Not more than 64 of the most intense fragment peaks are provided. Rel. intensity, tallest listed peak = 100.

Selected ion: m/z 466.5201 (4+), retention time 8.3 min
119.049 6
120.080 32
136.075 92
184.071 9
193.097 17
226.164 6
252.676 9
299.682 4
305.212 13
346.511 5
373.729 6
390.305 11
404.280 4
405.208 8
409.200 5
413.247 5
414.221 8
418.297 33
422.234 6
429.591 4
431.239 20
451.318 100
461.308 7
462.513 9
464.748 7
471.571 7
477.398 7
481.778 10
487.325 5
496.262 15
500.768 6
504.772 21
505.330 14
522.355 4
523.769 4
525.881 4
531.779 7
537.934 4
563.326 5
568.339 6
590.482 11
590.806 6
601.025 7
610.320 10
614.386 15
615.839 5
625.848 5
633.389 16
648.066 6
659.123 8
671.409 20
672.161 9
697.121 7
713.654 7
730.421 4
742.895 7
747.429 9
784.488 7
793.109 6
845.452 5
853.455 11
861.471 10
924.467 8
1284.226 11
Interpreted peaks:
| m/z | ion |
|---|---|
| 451.318 | y1 +K[TMTpro] |
| 226.164 | y1^2 |
| 614.386 | y2 +Y |
| 671.409 | y3 +G |
| 784.488 | y4 +L |
| 615.839 | y8^2 |
| 418.297 | b1 +[TMTpro]-L |
| 505.330 | b2 +S |
| 633.389 | b3 +Q |
| 747.429 | b4 +N |
| 861.471 | b5 +N |
| 487.325 | b2-H2O |
| 390.305 | a1 |
| 120.080 | F immonium |
| 136.075 | Y immonium |
| 305.212 | tag ion |
Sequence: [TMTpro]-LSQNNFALGYK[TMTpro] (very strong)
Modified residues: a TMTpro tag on the N-terminus and a TMTpro tag on K11; Formula: C73[13C]14H137N17[15N]4O23; Mass error: -1.8 ppm; Share of listed intensity explained: 51%; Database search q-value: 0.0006; Protein: Non-selective voltage-gated ion channel VDAC3 (VDAC3, Q9Y277); Position in protein: 164-174; Protein's organism: Homo sapiens; Precursor neutral mass: 1862.051 Da; Order not fixed by the main ion series: F6-A7

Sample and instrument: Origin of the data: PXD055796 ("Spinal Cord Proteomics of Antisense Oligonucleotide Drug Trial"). Sample organism: Homo sapiens. Experimental condition: run type: fraction series; material: spinal cord tissue; extract: high-pH reversed-phase peptide fraction; fraction: 25. Cleaved with trypsin. Instrument used: Orbitrap Astral. Fragmentation used: HCD.